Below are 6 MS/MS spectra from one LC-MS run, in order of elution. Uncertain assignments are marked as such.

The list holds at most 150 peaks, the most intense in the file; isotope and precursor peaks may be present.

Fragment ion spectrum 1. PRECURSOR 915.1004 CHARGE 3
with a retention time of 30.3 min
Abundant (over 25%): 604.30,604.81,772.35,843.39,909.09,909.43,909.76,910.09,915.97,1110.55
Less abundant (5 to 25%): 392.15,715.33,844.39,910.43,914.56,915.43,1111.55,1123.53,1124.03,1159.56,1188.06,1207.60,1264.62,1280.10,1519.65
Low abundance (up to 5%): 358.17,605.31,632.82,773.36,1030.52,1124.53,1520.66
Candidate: QGPSGASGERGPP[Oxidation]GPMGPPGLAGPP[Oxidation]GESGR
Confidence: 30%
Alternative assignments: -
Neutral mass: 2742.279 Da
Fragment assignments: 909.43 [parent-H2O^3+ isotope] | 909.76 [parent-H2O^3+ 2nd isotope] | 909.09 [parent-H2O^3+] | 604.30 [y13^2+] | 910.09 [parent-H2O^3+ 3rd isotope] | 772.35 [y8] | 843.39 [y9] | 604.81 [y13^2+ isotope] | 1110.55 [y12] | 715.33 [y7] | 1123.53 [y24^2+] | 1519.65 [b17-NH3] | 1111.55 [y12 isotope] | 1124.03 [y24^2+ isotope] | 1207.60 [y13] | 1264.62 [y14] | 844.39 [y9 isotope] | 1124.53 [y24^2+ 2nd isotope] | 632.82 [y14^2+] | 605.31 [y13^2+ 2nd isotope] | 773.36 [y8 isotope] | 358.17 [y7^2+] | 1520.66 [b17-NH3 isotope]

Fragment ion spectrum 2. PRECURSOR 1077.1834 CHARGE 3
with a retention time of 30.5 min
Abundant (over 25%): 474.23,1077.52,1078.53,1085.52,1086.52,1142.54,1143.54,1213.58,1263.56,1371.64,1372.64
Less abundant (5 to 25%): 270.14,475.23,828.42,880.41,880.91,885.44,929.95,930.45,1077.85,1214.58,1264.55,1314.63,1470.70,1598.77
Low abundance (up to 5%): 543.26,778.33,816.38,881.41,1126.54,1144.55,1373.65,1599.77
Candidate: GPSGPP[Oxidation]GPDGNKGEP[Oxidation]GVVGAVGTAGP[Oxidation]SGPSGLP[Oxidation]GER
Confidence: 35%
Alternative assignments: -
Neutral mass: 3228.528 Da
Fragment assignments: 1142.54 [y12] | 474.23 [y4] | 1371.64 [y15] | 1085.52 [y11] | 1143.54 [y12 isotope] | 1372.64 [y15 isotope] | 1213.58 [y13] | 1086.52 [y11 isotope] | 1263.56 [b14] | 1598.77 [y18] | 828.42 [y8] | 930.45 [b21^2+ isotope] | 1264.55 [b14 isotope] | 885.44 [y9] | 1314.63 [y14] | 880.41 [b20^2+] | 270.14 [internal P[Oxidation]GV] | 1214.58 [y13 isotope] | 929.95 [b21^2+] | 475.23 [y4 isotope] | 1470.70 [y16] | 880.91 [b20^2+ isotope] | 1599.77 [y18 isotope] | 1144.55 [y12 2nd isotope] | 1373.65 [y15 2nd isotope] | 778.33 [b9] | 816.38 [b18^2+] | 543.26 [y11^2+] | 881.41 [b20^2+ 2nd isotope]

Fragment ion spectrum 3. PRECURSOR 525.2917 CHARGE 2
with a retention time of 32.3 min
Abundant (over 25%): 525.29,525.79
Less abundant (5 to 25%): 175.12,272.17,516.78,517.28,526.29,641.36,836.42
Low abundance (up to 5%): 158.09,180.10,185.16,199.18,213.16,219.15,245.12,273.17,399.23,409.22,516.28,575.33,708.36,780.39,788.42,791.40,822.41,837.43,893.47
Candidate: RLQ[Deamidated]IEFSR
Confidence: 98%
Alternative assignments: -
Modifications: deamidation on Q3 | Mass error: +2.2 ppm | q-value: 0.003 | Neutral mass: 1048.569 Da
Fragment assignments: 525.29 [parent^2+] | 525.79 [parent^2+ isotope] | 516.78 [parent-NH3^2+] | 175.12 [y1] | 526.29 [parent^2+ 2nd isotope] | 517.28 [parent-NH3^2+ isotope] | 641.36 [b5] | 893.47 [y7] | 409.22 [y3] | 516.28 [parent-H2O^2+] | 788.42 [b6] | 780.39 [y6] | 158.09 [y1-NH3] | 399.23 [b3] | 245.12 [y2-NH3]

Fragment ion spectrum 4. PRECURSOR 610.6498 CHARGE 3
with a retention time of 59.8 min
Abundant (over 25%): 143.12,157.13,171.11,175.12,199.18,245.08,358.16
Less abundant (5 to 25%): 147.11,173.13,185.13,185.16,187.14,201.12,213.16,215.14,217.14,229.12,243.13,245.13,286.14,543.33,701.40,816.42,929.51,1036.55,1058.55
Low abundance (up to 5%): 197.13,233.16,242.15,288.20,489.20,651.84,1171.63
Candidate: GLDQ[Deamidated]LMIELDGTPNKGK
Confidence: 65%
Alternative assignments: GLDQLMIELDGTPNKGK at M+1 (confidence 25%)
Either deamidation, or the instrument picked a heavier isotope.
Neutral mass: 1828.928 Da
Fragment assignments under the best match: 143.12 [a2] | 171.11 [b2] | 245.08 [internal DQ[Deamidated]] | 358.16 [internal LDQ[Deamidated]] | 201.12 [internal LD-CO] | 215.14 [internal Q[Deamidated]L-CO] | 543.33 [y5] | 1058.55 [y10] | 816.42 [y8] | 243.13 [internal Q[Deamidated]L] | 147.11 [y1] | 229.12 [internal LD] | 929.51 [y9] | 217.14 [internal LM-CO] | 286.14 [b3] | 701.40 [y7] | 245.13 [internal LM] | 1171.63 [y11] | 489.20 [internal DQ[Deamidated]LM] | 651.84 [y12^2+]

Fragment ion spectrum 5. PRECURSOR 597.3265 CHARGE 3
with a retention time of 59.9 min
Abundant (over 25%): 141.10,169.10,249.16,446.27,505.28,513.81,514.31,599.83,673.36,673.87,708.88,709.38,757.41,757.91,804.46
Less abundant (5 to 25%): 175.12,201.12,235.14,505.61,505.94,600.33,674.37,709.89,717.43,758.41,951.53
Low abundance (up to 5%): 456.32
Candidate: IYPAFGN[Deamidated]LVPRDIASR
Confidence: 90%
Alternative assignments: -
Modifications: deamidation on N7 | Mass error: +3.0 ppm | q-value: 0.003 | Neutral mass: 1788.958 Da
Fragment assignments: 757.41 [y14^2+] | 513.81 [y9^2+] | 673.36 [y12^2+] | 757.91 [y14^2+ isotope] | 249.16 [a2] | 673.87 [y12^2+ isotope] | 446.27 [y4] | 505.28 [y14^3+] | 514.31 [y9^2+ isotope] | 708.88 [y13^2+] | 169.10 [internal PA] | 709.38 [y13^2+ isotope] | 599.83 [y11^2+] | 141.10 [internal PA-CO] | 758.41 [y14^2+ 2nd isotope] | 505.61 [y14^3+ isotope] | 175.12 [y1] | 709.89 [y13^2+ 2nd isotope] | 600.33 [y11^2+ isotope] | 674.37 [y12^2+ 2nd isotope] | 505.94 [y14^3+ 2nd isotope]

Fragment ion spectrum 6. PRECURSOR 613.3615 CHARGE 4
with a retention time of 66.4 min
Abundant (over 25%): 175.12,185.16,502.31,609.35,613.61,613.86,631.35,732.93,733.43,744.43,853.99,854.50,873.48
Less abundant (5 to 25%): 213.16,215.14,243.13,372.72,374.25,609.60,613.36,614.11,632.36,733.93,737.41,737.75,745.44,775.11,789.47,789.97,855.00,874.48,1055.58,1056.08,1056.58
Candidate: KLVDVWLRPLLEIEIEQAKR at M+2
Confidence: 90%
Alternative assignments: -
Modifications: none | Neutral mass: 2449.417 Da (M+2 peak)
Fragment assignments: 631.35 [y5] | 744.43 [y6] | 502.31 [y4] | 175.12 [y1] | 873.48 [y7] | 185.16 [internal LV-CO] | 213.16 [internal LV] | 632.36 [y5 isotope] | 372.72 [y6^2+] | 374.25 [y3] | 745.44 [y6 isotope] | 215.14 [internal LE-CO] | 243.13 [internal LE] | 874.48 [y7 isotope]

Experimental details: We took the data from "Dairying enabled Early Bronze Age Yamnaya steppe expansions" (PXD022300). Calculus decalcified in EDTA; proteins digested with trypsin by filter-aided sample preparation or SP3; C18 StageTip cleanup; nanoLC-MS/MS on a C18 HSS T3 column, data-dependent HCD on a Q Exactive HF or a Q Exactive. Recorded for this sample: organism: Homo sapiens; material: dental calculus (ancient). Enzyme: trypsin. The instrument used was Q Exactive HF.